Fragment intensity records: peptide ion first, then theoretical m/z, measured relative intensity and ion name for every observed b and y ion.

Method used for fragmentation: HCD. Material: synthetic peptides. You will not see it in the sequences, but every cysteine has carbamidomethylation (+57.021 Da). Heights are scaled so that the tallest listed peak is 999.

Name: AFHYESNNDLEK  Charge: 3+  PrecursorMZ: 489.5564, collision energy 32
[147.113] 999 <y(1)>
[276.155] 375 <y(2)>
[309.658] 34 <y(5)^2>
[324.642] 12 <b(5)^2>
[356.172] 538 <b(3)>
[368.158] 119 <b(6)^2>
[389.239] 574 <y(3)>
[504.266] 434 <y(4)>
[519.235] 229 <b(4)>
[618.309] 423 <y(5)>
[624.778] 31 <y(10)^2>
[648.278] 336 <b(5)>
[698.312] 53 <y(11)^2>
[732.352] 16 <y(6)>
[735.310] 50 <b(6)>
[819.384] 47 <y(7)>
[849.353] 65 <b(7)>
[948.427] 44 <y(8)>
[963.396] 22 <b(8)>
[1078.422] 65 <b(9)>
[1111.490] 36 <y(9)>

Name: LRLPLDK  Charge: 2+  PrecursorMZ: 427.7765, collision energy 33
[147.113] 620 <y(1)>
[240.668] 83 <b(4)^2>
[262.140] 404 <y(2)>
[270.192] 329 <b(2)>
[375.224] 35 <y(3)>
[383.277] 610 <b(3)>
[472.277] 102 <y(4)>
[480.329] 70 <b(4)>
[585.361] 75 <y(5)>
[593.413] 472 <b(5)>
[708.440] 999 <b(6)>
[741.462] 31 <y(6)>

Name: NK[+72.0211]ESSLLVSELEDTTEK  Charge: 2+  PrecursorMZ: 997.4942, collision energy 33
[147.113] 258 <y(1)>
[315.166] 999 <b(2)>
[444.209] 289 <b(3)>
[478.251] 263 <y(4)>
[593.278] 330 <y(5)>
[722.320] 204 <y(6)>
[835.404] 145 <y(7)>
[964.447] 174 <y(8)>
[1051.479] 807 <y(9)>
[1150.547] 872 <y(10)>
[1263.631] 639 <y(11)>
[1550.780] 251 <y(14)>
[1679.822] 162 <y(15)>

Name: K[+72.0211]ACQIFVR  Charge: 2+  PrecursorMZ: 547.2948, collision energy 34
[175.119] 999 <y(1)>
[272.160] 302 <b(2)>
[274.187] 195 <y(2)>
[421.256] 382 <y(3)>
[534.340] 348 <y(4)>
[662.398] 402 <y(5)>

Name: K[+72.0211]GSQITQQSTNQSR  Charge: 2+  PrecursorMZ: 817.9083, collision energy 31
[175.119] 153 <y(1)>
[258.145] 999 <b(2)>
[262.151] 56 <y(2)>
[345.177] 79 <b(3)>
[472.246] 51 <b(8)^2>
[473.235] 111 <b(4)>
[586.320] 89 <b(5)>
[605.300] 314 <y(5)>
[687.367] 43 <b(6)>
[692.332] 254 <y(6)>
[820.391] 239 <y(7)>
[948.449] 197 <y(8)>
[1049.497] 346 <y(9)>
[1162.581] 318 <y(10)>
[1434.693] 20 <y(13)>

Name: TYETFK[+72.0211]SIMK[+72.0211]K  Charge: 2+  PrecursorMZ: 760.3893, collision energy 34
[147.113] 999 <y(1)>
[265.118] 289 <b(2)>
[347.229] 322 <y(2)>
[394.161] 81 <b(3)>
[478.269] 277 <y(3)>
[591.353] 97 <y(4)>
[678.385] 228 <y(5)>
[878.502] 163 <y(6)>
[929.425] 188 <b(7)>
[1025.570] 128 <y(7)>
[1126.618] 130 <y(8)>
[1255.660] 129 <y(9)>

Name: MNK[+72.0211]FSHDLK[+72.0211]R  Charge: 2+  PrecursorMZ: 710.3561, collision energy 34
[175.119] 348 <y(1)>
[246.091] 108 <b(2)>
[370.706] 72 <y(5)^2>
[375.235] 127 <y(2)>
[414.222] 53 <y(6)^2>
[446.207] 616 <b(3)>
[487.756] 60 <y(7)^2>
[488.319] 342 <y(3)>
[587.814] 264 <y(8)^2>
[603.346] 378 <y(4)>
[644.836] 216 <y(9)^2>
[740.405] 440 <y(5)>
[817.366] 21 <b(6)>
[827.437] 999 <y(6)>
[932.393] 73 <b(7)>
[974.505] 898 <y(7)>
[1045.477] 40 <b(8)>
[1174.621] 285 <y(8)>
[1245.593] 37 <b(9)>
[1288.664] 75 <y(9)>

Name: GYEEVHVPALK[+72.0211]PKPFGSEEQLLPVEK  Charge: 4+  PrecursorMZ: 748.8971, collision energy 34
[147.113] 139 <y(1)>
[221.092] 83 <b(2)>
[236.642] 19 <y(4)^2>
[276.155] 159 <y(2)>
[350.135] 62 <b(3)>
[375.224] 44 <y(3)>
[472.277] 999 <y(4)>
[479.177] 50 <b(4)>
[578.246] 30 <b(5)>
[585.361] 393 <y(5)>
[698.445] 271 <y(6)>
[715.305] 214 <b(6)>
[760.909] 43 <b(13)^2>
[814.373] 542 <b(7)>
[826.503] 107 <y(7)>
[911.480] 33 <b(16)^2>
[954.996] 38 <b(17)^2>
[955.546] 57 <y(8)>
[982.463] 39 <b(9)>
[1019.518] 121 <b(18)^2>
[1084.039] 73 <b(19)^2>
[1095.547] 76 <b(10)>
[1148.068] 51 <b(20)^2>
[1295.663] 59 <b(11)>

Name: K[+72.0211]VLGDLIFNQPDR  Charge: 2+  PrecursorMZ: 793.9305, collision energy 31
[175.119] 532 <y(1)>
[290.146] 52 <y(2)>
[300.192] 903 <b(2)>
[387.199] 381 <y(3)>
[413.276] 181 <b(3)>
[470.297] 26 <b(4)>
[515.257] 98 <y(4)>
[559.285] 27 <y(9)^2>
[585.324] 82 <b(5)>
[629.300] 100 <y(5)>
[649.361] 53 <b(11)^2>
[698.408] 81 <b(6)>
[776.369] 686 <y(6)>
[811.492] 11 <b(7)>
[889.453] 315 <y(7)>
[958.561] 24 <b(8)>
[1002.537] 237 <y(8)>
[1117.564] 61 <y(9)>
[1174.585] 679 <y(10)>
[1200.662] 6 <b(10)>
[1287.669] 999 <y(11)>
[1386.738] 117 <y(12)>

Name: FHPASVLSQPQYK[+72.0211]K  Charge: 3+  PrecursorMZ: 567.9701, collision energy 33
[147.113] 626 <y(1)>
[285.135] 425 <b(2)>
[320.166] 35 <b(6)^2>
[347.229] 173 <y(2)>
[368.205] 422 <y(5)^2>
[376.708] 60 <b(7)^2>
[420.224] 36 <b(8)^2>
[453.224] 67 <b(4)>
[510.292] 317 <y(3)>
[540.257] 119 <b(5)>
[638.351] 116 <y(4)>
[639.325] 382 <b(6)>
[735.404] 999 <y(5)>
[752.409] 205 <b(7)>
[839.441] 61 <b(8)>
[950.494] 116 <y(7)>
[967.500] 55 <b(9)>

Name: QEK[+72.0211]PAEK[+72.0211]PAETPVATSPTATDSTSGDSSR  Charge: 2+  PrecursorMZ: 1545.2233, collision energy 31
[175.119] 354 <y(1)>
[258.108] 52 <b(2)>
[262.151] 250 <y(2)>
[349.183] 427 <y(3)>
[458.225] 999 <b(3)>
[464.210] 86 <y(4)>
[521.231] 76 <y(5)>
[555.277] 12 <b(4)>
[608.263] 404 <y(6)>
[626.314] 277 <b(5)>
[709.311] 70 <y(7)>
[755.357] 386 <b(6)>
[796.343] 742 <y(8)>
[861.433] 33 <b(15)^2>
[911.370] 26 <y(9)>
[955.473] 564 <b(7)>
[1012.418] 249 <y(10)>
[1052.526] 68 <b(8)>
[1067.990] 50 <y(22)^2>
[1123.563] 60 <b(9)>
[1147.555] 41 <b(21)^2>
[1232.570] 10 <y(24)^2>
[1252.606] 15 <b(10)>
[1281.555] 610 <y(13)>
[1316.615] 316 <y(26)^2>
[1353.653] 73 <b(11)>
[1368.587] 586 <y(14)>
[1416.673] 13 <y(27)^2>
[1469.635] 210 <y(15)>
[1540.672] 236 <y(16)>
[1620.812] 23 <b(14)>
[1639.741] 29 <y(17)>
[1721.859] 57 <b(15)>
[1736.793] 586 <y(18)>
[1837.841] 147 <y(19)>

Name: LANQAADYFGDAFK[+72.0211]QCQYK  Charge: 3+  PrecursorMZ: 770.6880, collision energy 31
[147.113] 999 <y(1)>
[185.128] 369 <b(2)>
[299.171] 287 <b(3)>
[310.176] 980 <y(2)>
[427.230] 405 <b(4)>
[438.235] 401 <y(3)>
[498.267] 516 <b(5)>
[569.304] 377 <b(6)>
[684.331] 764 <b(7)>
[813.867] 60 <y(12)^2>
[847.394] 490 <b(8)>
[994.463] 137 <b(9)>
[1051.484] 38 <b(10)>
[1166.511] 243 <b(11)>
[1237.548] 60 <b(12)>
[1316.594] 179 <y(10)>
[1384.617] 6 <b(13)>
[1584.733] 11 <b(14)>

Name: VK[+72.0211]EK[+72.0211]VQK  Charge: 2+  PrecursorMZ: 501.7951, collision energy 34
[147.113] 195 <y(1)>
[275.171] 208 <y(2)>
[300.192] 331 <b(2)>
[315.179] 20 <b(4)^2>
[374.240] 211 <y(3)>
[429.234] 231 <b(3)>
[452.261] 234 <y(6)^2>
[574.356] 284 <y(4)>
[629.350] 206 <b(4)>
[703.398] 999 <y(5)>
[728.419] 41 <b(5)>
[903.515] 657 <y(6)>